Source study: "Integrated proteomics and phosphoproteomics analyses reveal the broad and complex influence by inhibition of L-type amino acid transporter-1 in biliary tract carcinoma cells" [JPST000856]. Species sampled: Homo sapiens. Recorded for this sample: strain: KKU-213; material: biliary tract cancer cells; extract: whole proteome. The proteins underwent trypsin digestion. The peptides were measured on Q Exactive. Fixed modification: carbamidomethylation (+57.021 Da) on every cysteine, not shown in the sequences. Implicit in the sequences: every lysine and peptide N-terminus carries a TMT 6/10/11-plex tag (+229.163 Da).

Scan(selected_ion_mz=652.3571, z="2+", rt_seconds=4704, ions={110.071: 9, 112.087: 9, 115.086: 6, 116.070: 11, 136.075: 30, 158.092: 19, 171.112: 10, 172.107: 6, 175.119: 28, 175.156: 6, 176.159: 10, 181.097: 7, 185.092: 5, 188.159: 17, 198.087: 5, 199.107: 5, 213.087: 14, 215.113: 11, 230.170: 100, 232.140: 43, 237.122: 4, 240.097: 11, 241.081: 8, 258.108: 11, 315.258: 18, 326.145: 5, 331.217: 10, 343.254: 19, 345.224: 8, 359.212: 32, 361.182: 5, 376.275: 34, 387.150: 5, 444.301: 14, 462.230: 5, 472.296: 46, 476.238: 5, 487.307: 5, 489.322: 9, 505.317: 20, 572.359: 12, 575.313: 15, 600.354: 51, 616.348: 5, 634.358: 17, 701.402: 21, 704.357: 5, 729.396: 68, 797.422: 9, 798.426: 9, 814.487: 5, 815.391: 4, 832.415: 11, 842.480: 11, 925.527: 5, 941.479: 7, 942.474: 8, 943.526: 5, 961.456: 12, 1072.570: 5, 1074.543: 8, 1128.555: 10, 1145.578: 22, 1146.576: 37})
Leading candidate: LEQELTEGR
Certainty: confident
Mods: only the fixed ones
Formula: C52[13C]4H95N14[15N]O20
Calculated monoisotopic mass: 1302.6982 Da
Precursor error: +1.1 ppm
Backbone bonds with an ion: 8 of 8
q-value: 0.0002
Protein: Tripartite motif-containing protein 26 (TRIM26, Q12899)
Location: 213-221
Species: Homo sapiens
Residues the ladder does not order: none
What each peak is: imm R-NH3 112.087; y1-NH3 158.092; y1 175.119; y2-NH3 215.113; intact tag 230.170; y2 232.140; int(EQ-H2O) 240.097; int(EQ) 258.108; a1 315.258; b1 343.254; y3 361.182; int(EQE) 387.150; a2 444.301; y4 462.230; b2 472.296; a3 572.359; y5 575.313; b3 600.354; a4 701.402; y6 704.357; b4 729.396; a5 814.487; y7-NH3 815.391; y7 832.415; b5 842.480; b6 943.526; y8 961.456; b7 1072.570